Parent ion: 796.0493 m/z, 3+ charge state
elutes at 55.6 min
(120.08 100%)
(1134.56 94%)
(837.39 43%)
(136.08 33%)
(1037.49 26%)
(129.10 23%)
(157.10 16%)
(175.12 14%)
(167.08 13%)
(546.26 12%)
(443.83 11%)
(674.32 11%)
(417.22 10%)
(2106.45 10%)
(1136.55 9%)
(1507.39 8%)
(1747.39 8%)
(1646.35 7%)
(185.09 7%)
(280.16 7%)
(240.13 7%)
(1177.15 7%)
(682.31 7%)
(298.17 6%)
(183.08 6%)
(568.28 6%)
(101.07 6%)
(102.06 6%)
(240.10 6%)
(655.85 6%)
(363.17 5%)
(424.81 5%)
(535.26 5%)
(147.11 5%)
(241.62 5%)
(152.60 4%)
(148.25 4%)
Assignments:
ion	m/z
immonium Q	101.07
a1+	102.06
immonium F	120.08
immonium Y	136.08
int PS-CO	157.10
int PS-H2O	167.08
y1+	175.12
b2-H2O+	183.08
int PS	185.09
y3+	417.22
y4+	546.26
b5-H2O+	568.28
y5+	674.32
y6+	837.39
y8+	1037.49
y9+	1134.56
Sequences that fit:
- EAEQKYGADFLPSLYQENQR 90%
Modified residues: none; Monoisotopic mass: 2385.1237 Da; Mass error: +1.0 ppm; Explained intensity: 72%; Bonds covered: 7 of 19; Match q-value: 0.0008; Protein: Lipoprotein (TPHV1_20210, A0A0B7GT70); Location: 171-190; Precursor neutral mass: 2385.126 Da; Order not shown by the fragments: E1-L11, S13-L14, N18-Q19

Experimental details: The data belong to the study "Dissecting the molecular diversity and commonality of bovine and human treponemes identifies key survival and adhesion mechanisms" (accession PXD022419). Conditions of this sample: material: cell pellet. Proteins were proteolysed with trypsin. The instrument was Q Exactive.